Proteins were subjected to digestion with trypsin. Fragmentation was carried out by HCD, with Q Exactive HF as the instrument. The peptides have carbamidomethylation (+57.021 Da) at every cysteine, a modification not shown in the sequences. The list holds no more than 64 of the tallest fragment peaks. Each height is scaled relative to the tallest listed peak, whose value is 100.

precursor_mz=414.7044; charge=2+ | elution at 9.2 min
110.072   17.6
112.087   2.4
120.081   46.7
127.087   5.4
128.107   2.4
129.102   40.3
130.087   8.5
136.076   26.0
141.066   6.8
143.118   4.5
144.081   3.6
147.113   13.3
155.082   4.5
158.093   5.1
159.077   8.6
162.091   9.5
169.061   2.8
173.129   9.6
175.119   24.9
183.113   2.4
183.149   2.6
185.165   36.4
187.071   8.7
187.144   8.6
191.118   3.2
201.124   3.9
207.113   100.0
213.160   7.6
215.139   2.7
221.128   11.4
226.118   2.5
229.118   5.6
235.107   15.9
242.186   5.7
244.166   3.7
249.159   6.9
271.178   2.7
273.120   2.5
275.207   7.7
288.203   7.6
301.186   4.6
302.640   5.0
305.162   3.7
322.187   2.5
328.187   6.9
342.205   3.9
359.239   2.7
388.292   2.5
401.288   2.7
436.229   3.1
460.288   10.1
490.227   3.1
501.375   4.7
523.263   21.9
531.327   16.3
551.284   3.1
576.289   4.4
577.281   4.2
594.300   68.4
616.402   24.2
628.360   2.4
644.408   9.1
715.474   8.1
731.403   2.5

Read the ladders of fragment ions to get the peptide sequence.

Precursor m/z 414.7044 at 2+ works out to 827.394 Da neutral mass.

y series | from C-terminus | start H2O + H+ (19.018):
y1 175.119: +156.101 = R
y2 322.187: +147.068 = F
y3 436.229: +114.042 = N
y4 523.263: +87.034 = S
y5 594.300: +71.037 = A
Delta (MH+ - last y): 234.10 = a gap that fits A + Y, or F + S, or H + P (order open)

Putting the steps together: {234.10}ASNFR. This is not a full sequence.

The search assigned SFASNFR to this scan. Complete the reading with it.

The gap of 234.10 is SF, calculated 234.100.
Calculated mass 827.393 Da; observed 827.394 Da.

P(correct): 99%
Fragment matches:
* 175.119 = y1 +R
* 322.187 = y2 +F
* 436.229 = y3 +N
* 523.263 = y4 +S
* 594.300 = y5 +A
* 235.107 = b2 +SF
* 158.093 = y1-NH3
* 305.162 = y2-NH3
* 576.289 = y5-H2O
* 207.113 = a2
* 141.066 = int. AS-H2O
* 159.077 = int. AS
* 273.120 = int. ASN
* 112.087 = R-NH3 immonium
* 120.081 = F immonium